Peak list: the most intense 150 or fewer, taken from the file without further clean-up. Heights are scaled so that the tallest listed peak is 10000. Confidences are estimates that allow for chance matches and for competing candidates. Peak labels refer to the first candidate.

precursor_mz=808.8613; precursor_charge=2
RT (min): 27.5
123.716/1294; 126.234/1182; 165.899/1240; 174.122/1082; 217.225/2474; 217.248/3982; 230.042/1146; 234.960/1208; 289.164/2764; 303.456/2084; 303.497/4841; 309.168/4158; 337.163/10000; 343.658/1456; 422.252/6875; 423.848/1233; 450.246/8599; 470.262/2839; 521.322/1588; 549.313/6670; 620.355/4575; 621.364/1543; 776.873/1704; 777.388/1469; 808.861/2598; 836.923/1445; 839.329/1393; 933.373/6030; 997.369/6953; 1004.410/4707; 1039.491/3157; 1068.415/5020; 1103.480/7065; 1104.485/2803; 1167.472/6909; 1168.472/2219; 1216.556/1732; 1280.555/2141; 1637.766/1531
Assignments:
y2+ +NR 289.164
y8+ 997.369
y9+ +A 1068.415
y10+ +V 1167.472
y11+ +I 1280.555
b4+ 337.163
b5+ +I 450.246
b6+ +V 549.313
b7+ +A 620.355
y8-CH4SO+ 933.373
y9-CH4SO+ 1004.410
y10-CH4SO+ 1103.480
y11-CH4SO+ 1216.556
a4+ 309.168
a5+ 422.252
a6+ 521.322
precursor++ 808.861
b7+ M+1 621.364
y10-CH4SO+ M+1 1104.485
y10+ M+1 1168.472
Proposed peptide: AGAHIVAPSDM(ox)M(ox)DNR - probable, 90%
Calculated monoisotopic mass: 1615.7083 Da | Error: -0.1 ppm | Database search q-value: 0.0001 | Species: Drosophila melanogaster | Measured neutral mass: 1615.708 Da

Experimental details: Biological source: Drosophila melanogaster. Conditions of this sample: material: cultured cells; medium: Schneider's Drosophila medium; time: 48 h. The enzyme used for digestion was trypsin. Acquisition details: instrument Q Exactive HF, fragmentation HCD.